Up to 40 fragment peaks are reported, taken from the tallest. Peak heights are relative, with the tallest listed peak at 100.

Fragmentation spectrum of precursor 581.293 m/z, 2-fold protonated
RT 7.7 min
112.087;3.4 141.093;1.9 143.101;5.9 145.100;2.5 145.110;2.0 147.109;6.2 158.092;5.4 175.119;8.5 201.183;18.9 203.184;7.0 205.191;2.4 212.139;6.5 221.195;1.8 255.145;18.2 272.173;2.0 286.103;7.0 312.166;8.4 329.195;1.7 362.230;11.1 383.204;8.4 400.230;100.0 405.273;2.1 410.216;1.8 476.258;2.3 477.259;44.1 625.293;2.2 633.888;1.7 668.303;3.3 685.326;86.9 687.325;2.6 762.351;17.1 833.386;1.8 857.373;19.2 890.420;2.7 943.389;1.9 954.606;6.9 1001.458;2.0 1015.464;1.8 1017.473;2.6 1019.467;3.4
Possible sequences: {"[iTRAQ8plex]-GDP[Oxidation]GDAGPR": 0.70}
Assignments:
y4	400.230
y7	685.326
b2	477.259
y2-NH3	255.145
b5	762.351
b1	362.230
y1	175.119
y3-NH3	312.166
y4-NH3	383.204
int. DP[Oxidation]G	286.103
y1-NH3	158.092
immonium R-NH3	112.087
y7-NH3	668.303
b7	890.420
y2	272.173
b6	833.386
y3	329.195

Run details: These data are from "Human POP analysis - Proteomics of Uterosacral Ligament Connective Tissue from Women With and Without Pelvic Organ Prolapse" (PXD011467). Sample origin: Homo sapiens. The sample: material: uterosacral ligament connective tissue. Digestion was done with trypsin. Spectrometer: Q Exactive.